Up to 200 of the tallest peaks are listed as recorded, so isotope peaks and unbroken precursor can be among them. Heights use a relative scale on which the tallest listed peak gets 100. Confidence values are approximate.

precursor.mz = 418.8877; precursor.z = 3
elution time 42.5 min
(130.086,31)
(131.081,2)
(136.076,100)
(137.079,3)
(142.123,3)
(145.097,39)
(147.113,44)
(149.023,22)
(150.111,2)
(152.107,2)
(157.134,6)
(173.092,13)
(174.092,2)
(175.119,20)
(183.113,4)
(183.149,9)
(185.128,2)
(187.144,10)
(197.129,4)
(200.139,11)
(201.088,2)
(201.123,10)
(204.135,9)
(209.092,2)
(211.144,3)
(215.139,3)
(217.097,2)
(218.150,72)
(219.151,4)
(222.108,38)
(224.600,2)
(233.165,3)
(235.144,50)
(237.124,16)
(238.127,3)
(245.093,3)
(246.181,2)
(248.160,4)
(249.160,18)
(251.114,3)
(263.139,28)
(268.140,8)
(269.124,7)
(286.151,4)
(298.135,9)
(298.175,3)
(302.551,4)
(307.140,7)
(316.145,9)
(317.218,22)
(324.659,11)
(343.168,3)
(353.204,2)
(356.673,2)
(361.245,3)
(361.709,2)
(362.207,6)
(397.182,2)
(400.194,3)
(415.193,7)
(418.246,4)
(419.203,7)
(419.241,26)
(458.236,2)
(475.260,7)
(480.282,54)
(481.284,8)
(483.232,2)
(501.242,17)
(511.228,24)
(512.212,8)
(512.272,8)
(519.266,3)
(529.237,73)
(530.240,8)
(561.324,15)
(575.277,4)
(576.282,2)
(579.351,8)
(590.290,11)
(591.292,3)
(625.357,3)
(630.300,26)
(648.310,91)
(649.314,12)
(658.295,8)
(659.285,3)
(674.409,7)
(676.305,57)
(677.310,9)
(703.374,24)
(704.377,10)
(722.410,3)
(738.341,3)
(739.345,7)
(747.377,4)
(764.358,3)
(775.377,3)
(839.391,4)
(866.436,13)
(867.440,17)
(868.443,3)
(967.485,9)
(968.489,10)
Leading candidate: ERENFVYVAK (0.99)
Modified residues: none | Explained intensity: 59% | Protein: 14-3-3-like protein C (KK1_032731, A0A151RT49) | Location: 6-15 | Species: Cajanus cajan | Order not fixed by the main ion series: E1-R2
Fragment annotation: 147.113 (y1) | 218.150 (y2) | 317.218 (y3) | 480.282 (y4) | 579.351 (y5) | 286.151 (b2) | 415.193 (b3) | 529.237 (b4) | 676.305 (b5) | 775.377 (b6) | 130.086 (y1-NH3) | 200.139 (y2-H2O) | 201.123 (y2-NH3) | 268.140 (b2-H2O) | 269.124 (b2-NH3) | 397.182 (b3-H2O) | 511.228 (b4-H2O) | 512.212 (b4-NH3) | 658.295 (b5-H2O) | 659.285 (b5-NH3) | 501.242 (a4) | 648.310 (a5) | 747.377 (a6) | 235.144 (int VY-CO) | 263.139 (int VY) | 362.207 (int VYV) | 400.194 (int REN) | 136.076 (immonium Y) | 137.079 (immonium Y iso1) | 219.151 (y2 iso1) | 481.284 (y4 iso1) | 530.240 (b4 iso1) | 649.314 (a5 iso1) | 677.310 (b5 iso1)

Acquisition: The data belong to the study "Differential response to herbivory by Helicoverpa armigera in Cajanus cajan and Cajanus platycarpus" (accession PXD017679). The analysed material came from Cajanus cajan. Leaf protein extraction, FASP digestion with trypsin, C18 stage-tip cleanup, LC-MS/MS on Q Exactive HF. Sample conditions: material: leaf. Proteins were proteolysed with trypsin. Analysis was carried out on Q Exactive HF.